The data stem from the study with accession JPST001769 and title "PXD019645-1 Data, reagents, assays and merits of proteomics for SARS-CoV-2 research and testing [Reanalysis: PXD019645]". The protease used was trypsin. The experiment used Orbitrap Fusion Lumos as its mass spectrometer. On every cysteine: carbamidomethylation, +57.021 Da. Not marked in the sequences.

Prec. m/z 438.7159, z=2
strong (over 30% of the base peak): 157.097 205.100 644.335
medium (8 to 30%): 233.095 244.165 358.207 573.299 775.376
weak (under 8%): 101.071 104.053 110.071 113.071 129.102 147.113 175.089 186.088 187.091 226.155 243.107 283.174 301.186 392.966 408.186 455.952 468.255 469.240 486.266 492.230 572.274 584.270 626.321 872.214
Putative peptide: TMASQGGPK, near certain, 99%
Modifications: none | Elemental formula: C35H61N11O13S | Share of listed intensity explained: 77% | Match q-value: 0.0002 | Precursor neutral mass: 875.417 Da | Order taken from the database: none
Explained peaks: 147.113 -> y1, 244.165 -> y2, 301.186 -> y3, 358.207 -> y4, 486.266 -> y5, 573.299 -> y6, 644.335 -> y7, 775.376 -> y8, 233.095 -> b2, 129.102 -> y1-H2O, 226.155 -> y2-H2O, 283.174 -> y3-H2O, 469.240 -> y5-NH3, 626.321 -> y7-H2O, 205.100 -> a2, 186.088 -> internal-QG, 243.107 -> internal-QGG, 101.071 -> imm(Q), 104.053 -> imm(M)